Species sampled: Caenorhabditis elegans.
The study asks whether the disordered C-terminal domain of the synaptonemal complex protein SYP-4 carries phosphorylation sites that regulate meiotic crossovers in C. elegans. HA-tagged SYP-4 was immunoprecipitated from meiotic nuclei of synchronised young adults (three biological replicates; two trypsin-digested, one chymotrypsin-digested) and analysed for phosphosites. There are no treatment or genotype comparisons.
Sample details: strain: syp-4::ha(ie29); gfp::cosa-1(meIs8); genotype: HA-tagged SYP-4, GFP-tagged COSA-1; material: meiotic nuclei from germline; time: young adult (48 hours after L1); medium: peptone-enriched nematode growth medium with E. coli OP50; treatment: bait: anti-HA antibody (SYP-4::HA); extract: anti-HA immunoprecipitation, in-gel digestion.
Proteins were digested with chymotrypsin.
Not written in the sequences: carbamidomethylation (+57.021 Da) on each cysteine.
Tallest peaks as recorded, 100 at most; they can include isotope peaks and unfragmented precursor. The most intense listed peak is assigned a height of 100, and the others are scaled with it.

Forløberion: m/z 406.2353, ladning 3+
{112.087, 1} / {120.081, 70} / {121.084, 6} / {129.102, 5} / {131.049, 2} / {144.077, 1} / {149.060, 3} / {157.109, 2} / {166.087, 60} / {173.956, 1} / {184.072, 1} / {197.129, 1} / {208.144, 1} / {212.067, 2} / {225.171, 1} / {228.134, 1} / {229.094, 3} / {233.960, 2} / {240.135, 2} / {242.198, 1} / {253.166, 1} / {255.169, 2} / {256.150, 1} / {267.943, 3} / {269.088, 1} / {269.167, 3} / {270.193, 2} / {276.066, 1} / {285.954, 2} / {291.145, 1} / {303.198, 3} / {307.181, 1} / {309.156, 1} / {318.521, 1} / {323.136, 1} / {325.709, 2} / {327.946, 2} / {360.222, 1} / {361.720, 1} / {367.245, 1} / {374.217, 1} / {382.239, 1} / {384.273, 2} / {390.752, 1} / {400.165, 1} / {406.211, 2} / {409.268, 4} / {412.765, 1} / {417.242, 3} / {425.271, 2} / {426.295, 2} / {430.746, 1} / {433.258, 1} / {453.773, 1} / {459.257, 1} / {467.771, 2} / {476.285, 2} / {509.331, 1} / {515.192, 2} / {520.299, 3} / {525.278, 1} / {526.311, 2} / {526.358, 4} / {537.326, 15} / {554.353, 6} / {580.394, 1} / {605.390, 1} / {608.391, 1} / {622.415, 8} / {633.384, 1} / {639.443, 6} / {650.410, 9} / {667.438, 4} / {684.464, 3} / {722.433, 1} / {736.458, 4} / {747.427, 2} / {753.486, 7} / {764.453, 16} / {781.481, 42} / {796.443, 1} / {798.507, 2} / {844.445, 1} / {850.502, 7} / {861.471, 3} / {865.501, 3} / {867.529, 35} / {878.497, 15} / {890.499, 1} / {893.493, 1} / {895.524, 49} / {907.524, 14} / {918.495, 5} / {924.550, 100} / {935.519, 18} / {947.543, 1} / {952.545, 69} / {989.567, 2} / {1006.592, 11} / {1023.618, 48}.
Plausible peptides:
1) RLRQINNGVF [0.99]
Modifications: none | Formula: C53H89N19O14 | Calculated mass: 1215.6836 Da | Intensity explained: 74% | Bonds covered: 8 of 9 | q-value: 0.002 | From protein: Large ribosomal subunit protein uL30 (rpl-7, O01802) | Taxon: Caenorhabditis elegans | Measured neutral mass: 1215.684 Da
Peaks accounted for: 112.087 imm(R-NH3), 120.081 imm(F), 121.084 imm(F) iso1, 166.087 y1, 228.134 int(IN), 229.094 int(NN), 242.198 a2, 253.166 b2-NH3, 269.167 b4-NH3 2+, 270.193 b2, 325.709 b5-NH3 2+, 382.239 b6-H2O 2+, 409.268 b3-NH3, 426.295 b3, 467.771 b8-H2O 2+, 526.311 b9 2+, 526.358 a4, 537.326 b4-NH3, 554.353 b4, 639.443 a5, 650.410 b5-NH3, 667.438 b5, 753.486 a6, 764.453 b6-NH3, 781.481 b6, 867.529 a7, 878.497 b7-NH3, 895.524 b7, 924.550 a8, 935.519 b8-NH3, 952.545 b8